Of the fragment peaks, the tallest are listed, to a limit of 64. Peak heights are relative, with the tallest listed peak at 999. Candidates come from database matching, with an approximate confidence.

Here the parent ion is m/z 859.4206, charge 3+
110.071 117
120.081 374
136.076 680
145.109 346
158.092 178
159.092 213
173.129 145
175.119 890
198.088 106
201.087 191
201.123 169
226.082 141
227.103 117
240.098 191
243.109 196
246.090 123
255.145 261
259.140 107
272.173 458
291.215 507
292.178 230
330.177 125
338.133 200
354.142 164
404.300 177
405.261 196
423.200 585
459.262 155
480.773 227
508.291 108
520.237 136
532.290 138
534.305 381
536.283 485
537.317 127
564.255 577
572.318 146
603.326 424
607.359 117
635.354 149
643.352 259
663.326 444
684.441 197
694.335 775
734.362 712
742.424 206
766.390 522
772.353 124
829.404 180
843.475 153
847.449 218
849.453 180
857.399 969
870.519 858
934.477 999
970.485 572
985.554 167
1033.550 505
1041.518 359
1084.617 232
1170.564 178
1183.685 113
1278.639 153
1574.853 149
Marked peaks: 175.119 -> y1, 564.255 -> y5, 663.326 -> y6, 734.362 -> y7, 847.449 -> y8, 934.477 -> y9, 1033.550 -> y10, 1278.639 -> y12, 292.178 -> b1, 405.261 -> b2, 534.305 -> b3, 694.335 -> b4, 857.399 -> b5, 970.485 -> b6, 1041.518 -> b7, 1170.564 -> b8, 158.092 -> y1-NH3, 259.140 -> y2-NH3, 330.177 -> y3-NH3, 829.404 -> a5, 173.129 -> int(SI-CO), 201.087 -> int(AE), 201.123 -> int(SI), 243.109 -> int(QN), 246.090 -> int(NM), 120.081 -> immonium F, 136.076 -> immonium Y, 145.109 -> tag ion
Sequences that fit:
#1 [+144.1021]-FIEC[+57.0215]YIAEQNMVSIAVGC[+57.0215]ATR [99%]
Chemical formula: C108[13C]3H178N29[15N]O34S3
Error: +1.7 ppm
Intensity explained: 56%
Cleavages seen: 16 of 20
Protein's organism: Mus musculus

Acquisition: Sampled organism(s): Mus musculus. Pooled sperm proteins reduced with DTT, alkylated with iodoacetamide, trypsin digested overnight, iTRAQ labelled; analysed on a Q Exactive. Experimental condition: material: sperm; itraq mix: Cmtm4 knockout and wild type. The proteins underwent trypsin digestion. Instrument of acquisition: Q Exactive.